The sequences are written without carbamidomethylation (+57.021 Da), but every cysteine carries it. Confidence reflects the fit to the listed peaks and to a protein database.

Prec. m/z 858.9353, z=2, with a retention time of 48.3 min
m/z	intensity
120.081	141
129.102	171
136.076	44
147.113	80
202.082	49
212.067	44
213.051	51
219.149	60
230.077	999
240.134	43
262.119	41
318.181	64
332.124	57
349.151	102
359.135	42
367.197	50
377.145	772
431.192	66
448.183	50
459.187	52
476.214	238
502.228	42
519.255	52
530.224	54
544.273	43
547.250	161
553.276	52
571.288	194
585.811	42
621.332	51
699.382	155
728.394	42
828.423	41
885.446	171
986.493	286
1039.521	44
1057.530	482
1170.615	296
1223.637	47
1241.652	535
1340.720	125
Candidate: DNFVALATGEKGFGYK - confident
Elemental formula: C79H117N19O24 | Monoisotopic mass: 1715.8519 Da | Mass error: +2.4 ppm | Protein's organism: Homo sapiens | Observed mass: 1715.856 Da
Identified fragments: y1 (147.11) | y3 (367.20) | y5 (571.29) | y6 (699.38) | y7 (828.42) | y8 (885.45) | y9 (986.49) | y10 (1057.53) | y11 (1170.62) | y11^2+ (585.81) | y12 (1241.65) | y12^2+ (621.33) | y13 (1340.72) | b2 (230.08) | b3 (377.15) | b4 (476.21) | b5 (547.25) | y1-H2O (129.10) | y10-H2O (1039.52) | y12-H2O (1223.64) | b2-H2O (212.07) | b2-NH3 (213.05) | b3-H2O (359.14) | b4-NH3 (459.19) | b5-NH3 (530.22) | a2 (202.08) | a3 (349.15) | a5 (519.26) | internal NF (262.12) | internal FVA (318.18) | immonium F (120.08) | immonium Y (136.08)

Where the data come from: The sample comes from Homo sapiens. Sample conditions: clinical group: histologically normal; time: adult; material: natural killer cells; extract: basic reversed-phase peptide fractionation; method: basic reversed-phase fractionation, LTQ Orbitrap Elite; fraction: 01. The peptide ions were fragmented by HCD.